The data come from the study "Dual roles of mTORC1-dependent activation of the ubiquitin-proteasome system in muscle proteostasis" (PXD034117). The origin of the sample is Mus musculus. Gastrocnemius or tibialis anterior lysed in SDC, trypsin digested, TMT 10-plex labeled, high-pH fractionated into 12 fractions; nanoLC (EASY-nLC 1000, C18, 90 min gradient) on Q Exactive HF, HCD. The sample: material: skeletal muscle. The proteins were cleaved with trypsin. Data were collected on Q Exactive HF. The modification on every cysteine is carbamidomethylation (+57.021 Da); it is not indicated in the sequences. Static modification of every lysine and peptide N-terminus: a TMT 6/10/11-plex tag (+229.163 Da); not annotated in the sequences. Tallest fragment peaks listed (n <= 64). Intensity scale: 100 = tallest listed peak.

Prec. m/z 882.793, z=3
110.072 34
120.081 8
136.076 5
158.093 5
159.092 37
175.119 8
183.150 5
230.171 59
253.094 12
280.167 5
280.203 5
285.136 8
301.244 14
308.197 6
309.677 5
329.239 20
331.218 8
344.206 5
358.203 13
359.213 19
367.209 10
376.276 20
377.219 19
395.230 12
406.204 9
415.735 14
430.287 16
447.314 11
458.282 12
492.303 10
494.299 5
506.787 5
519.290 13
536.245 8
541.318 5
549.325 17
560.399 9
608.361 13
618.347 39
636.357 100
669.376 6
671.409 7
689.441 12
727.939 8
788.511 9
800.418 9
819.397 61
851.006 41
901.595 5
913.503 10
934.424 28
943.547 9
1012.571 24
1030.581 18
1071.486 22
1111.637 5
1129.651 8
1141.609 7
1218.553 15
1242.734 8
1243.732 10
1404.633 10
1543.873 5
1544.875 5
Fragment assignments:
175.12 → y1
406.20 → y4
519.29 → y5
819.40 → y8
934.42 → y9
1071.49 → y10
536.25 → y10^2
1218.55 → y11
1404.63 → y12
329.24 → b1
492.30 → b2
549.33 → b3
636.36 → b4
943.55 → b7
1030.58 → b8
1129.65 → b9
1242.73 → b10
158.09 → y1-NH3
618.35 → b4-H2O
1012.57 → b8-H2O
1111.64 → b9-H2O
301.24 → a1
608.36 → a4
253.09 → int(HD)
285.14 → int(FH)
308.20 → int(PPI)
395.23 → int(SPPI)
494.30 → int(PPISV)
110.07 → immonium H
120.08 → immonium F
136.08 → immonium Y
159.09 → immonium W
230.17 → cleaved tag
1243.73 → b10 iso1
Top candidate: VYGSPPISVLWFHDGNEISSGR
ID confidence: 99%
Calculated mass: 2645.3441 Da
Share of listed intensity explained: 68%
Bond coverage: 15 of 21
Precursor neutral mass: 2645.357 Da
Likely co-fragmented peptide: EVM[+15.9949]QMLVELAK [z=2] - y1 376.28, y2 447.31, b2 458.28, y3 560.40, y4 689.44, y5 788.51, y6 901.60